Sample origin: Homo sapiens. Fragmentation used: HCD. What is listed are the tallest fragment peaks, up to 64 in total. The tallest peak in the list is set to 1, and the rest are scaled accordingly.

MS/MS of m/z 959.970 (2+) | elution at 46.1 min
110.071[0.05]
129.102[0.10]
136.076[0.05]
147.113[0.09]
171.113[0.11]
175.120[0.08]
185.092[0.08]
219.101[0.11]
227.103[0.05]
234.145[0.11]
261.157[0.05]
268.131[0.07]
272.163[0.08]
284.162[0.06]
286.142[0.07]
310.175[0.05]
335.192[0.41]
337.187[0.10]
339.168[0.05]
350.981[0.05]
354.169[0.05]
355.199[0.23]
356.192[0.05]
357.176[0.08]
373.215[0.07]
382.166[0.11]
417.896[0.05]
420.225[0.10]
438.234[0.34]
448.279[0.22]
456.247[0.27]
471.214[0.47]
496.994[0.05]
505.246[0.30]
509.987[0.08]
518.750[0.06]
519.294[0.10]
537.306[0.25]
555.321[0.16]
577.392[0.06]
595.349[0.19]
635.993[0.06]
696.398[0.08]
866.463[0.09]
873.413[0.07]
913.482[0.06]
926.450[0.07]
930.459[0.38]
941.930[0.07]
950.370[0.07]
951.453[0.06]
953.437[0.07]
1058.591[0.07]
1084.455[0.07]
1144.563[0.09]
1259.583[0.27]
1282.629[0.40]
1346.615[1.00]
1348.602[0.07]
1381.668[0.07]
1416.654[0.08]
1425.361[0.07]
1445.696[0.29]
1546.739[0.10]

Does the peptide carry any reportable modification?
Yes. To report: oxidation on M12.

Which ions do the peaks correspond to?
129.102 is y1-18, 147.113 is y1, 171.113 is b2, 234.145 is y2, 272.163 is b3, 335.192 is y3, 355.199 is b4-18, 373.215 is b4, 448.279 is y4, 456.247 is b5-18, 555.321 is b6-18, 595.349 is y5, 696.398 is y6, 866.463 is y8-64, 930.459 is y8, 951.453 is parent-17(2+), 1144.563 is y10, 1259.583 is y11, 1282.629 is y12-64, 1346.615 is y12, 1445.696 is y13, 1546.739 is y14

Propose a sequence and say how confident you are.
{"VATTTVSDDVSM[Oxidation]TFITSK": 0.99}